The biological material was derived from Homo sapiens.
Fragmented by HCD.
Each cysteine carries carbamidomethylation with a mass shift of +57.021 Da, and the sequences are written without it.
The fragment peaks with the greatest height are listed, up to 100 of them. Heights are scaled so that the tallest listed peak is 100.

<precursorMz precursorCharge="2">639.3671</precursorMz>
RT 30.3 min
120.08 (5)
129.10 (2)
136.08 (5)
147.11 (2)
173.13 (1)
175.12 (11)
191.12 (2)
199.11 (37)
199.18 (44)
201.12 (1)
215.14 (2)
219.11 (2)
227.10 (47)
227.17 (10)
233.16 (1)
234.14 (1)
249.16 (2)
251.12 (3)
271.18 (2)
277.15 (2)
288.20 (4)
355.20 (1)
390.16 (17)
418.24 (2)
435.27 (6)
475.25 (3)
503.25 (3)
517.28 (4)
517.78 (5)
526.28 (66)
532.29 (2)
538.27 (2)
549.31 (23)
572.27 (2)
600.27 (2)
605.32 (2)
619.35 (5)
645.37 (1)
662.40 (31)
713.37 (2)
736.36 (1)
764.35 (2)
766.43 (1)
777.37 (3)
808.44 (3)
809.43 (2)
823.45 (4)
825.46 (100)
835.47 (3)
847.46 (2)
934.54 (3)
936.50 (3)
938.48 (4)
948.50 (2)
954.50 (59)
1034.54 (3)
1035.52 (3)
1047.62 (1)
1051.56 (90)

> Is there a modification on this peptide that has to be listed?
Modifications to report: none.

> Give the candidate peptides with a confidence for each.
LIPEYLNFIR
Match confidence: confident, 99%
Not ruled out: none found

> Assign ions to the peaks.
Imm-F at 120.08, Imm-Y at 136.08, y1 at 175.12, PE-CO internal at 199.11, a2 at 199.18, PE internal at 227.10, b2 at 227.17, YL-CO internal at 249.16, y2-NH3 at 271.18, YL internal at 277.15, y2 at 288.20, PEY internal at 390.16, y3-NH3 at 418.24, y3 at 435.27, IPEY internal at 503.25, y8-H2O++ at 517.28, y8-H2O++ isotope at 517.78, y8++ at 526.28, y4-NH3 at 532.29, YLNF internal at 538.27, y4 at 549.31, y5-NH3 at 645.37, y5 at 662.40, y6 at 825.46, y7-H2O at 936.50, y7 at 954.50, y8 at 1051.56

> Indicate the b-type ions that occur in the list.
b2.

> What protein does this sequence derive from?
Putative heat shock protein HSP 90-alpha A4 (HSP90AA4P, Q58FG1), residues 181 to 190 (not unique: other genes encoding it, 2).

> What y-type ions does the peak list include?
y1, y2, y3, y4, y5, y6, y7 and y8.

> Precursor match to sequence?
Taking 639.3663 as the calculated m/z, the error equals +1.3 ppm.